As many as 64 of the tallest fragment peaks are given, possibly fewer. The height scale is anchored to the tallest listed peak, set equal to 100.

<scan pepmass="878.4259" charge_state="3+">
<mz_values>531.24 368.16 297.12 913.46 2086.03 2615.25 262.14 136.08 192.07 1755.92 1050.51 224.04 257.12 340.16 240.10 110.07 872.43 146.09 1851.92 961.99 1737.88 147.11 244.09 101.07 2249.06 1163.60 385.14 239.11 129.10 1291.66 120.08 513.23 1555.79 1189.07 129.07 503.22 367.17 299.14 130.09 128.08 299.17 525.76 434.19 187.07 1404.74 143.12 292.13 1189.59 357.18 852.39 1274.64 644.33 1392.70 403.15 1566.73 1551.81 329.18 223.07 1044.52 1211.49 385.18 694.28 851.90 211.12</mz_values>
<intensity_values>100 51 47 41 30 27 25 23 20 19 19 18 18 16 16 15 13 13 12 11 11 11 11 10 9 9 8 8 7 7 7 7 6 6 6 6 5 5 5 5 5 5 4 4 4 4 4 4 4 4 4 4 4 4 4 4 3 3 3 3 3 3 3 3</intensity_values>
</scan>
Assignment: QQGAYYANGEFIQIHPTAIPGDDK
Estimated confidence: near certain, 99%
Modified residues: none; Elemental formula: C118H173N31O38; Mass error: +0.0 ppm; Matched intensity: 76%; Backbone bonds with an ion: 17 of 23; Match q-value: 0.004; Source protein: Succinate dehydrogenase flavoprotein subunit (sdhA, P08065); Position in protein: 222-245; Stretches of unproven order: G3-A4, G9-E10, P16-A18, G21-D22
What each peak is: a1 (101.07); imm H (110.07); imm F (120.08); int GA (129.07); y1-H2O (129.10); y1-NH3 (130.09); imm Y (136.08); y1 (147.11); int GE (187.07); b2-H2O (239.11); b2-NH3 (240.10); b2 (257.12); y2 (262.14); int GAY (292.13); b3-NH3 (297.12); b4-H2O (367.17); b4-NH3 (368.16); int PGDD (385.14); b4 (385.18); y4 (434.19); y5-H2O (513.23); y10 2+ (525.76); y5 (531.24); y6 (644.33); b6-NH3 (694.28); b15-H2O 2+ (851.90); b15-NH3 2+ (852.39); parent-H2O 3+ (872.43); y9 (913.46); y18 2+ (961.99); y10 (1050.51); y11 (1163.60); y22 2+ (1189.07); y12-NH3 (1274.64); y12 (1291.66); y13 (1404.74); y14 (1551.81); b14-NH3 (1566.73); y16 (1737.88); y17 (1851.92); y19 (2086.03); y20 (2249.06)

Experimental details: Taxon: Bacillus subtilis subsp. subtilis str. 168. Recorded for this sample: strain: 168. The proteins underwent trypsin digestion. Measurements were performed with Q Exactive as the instrument.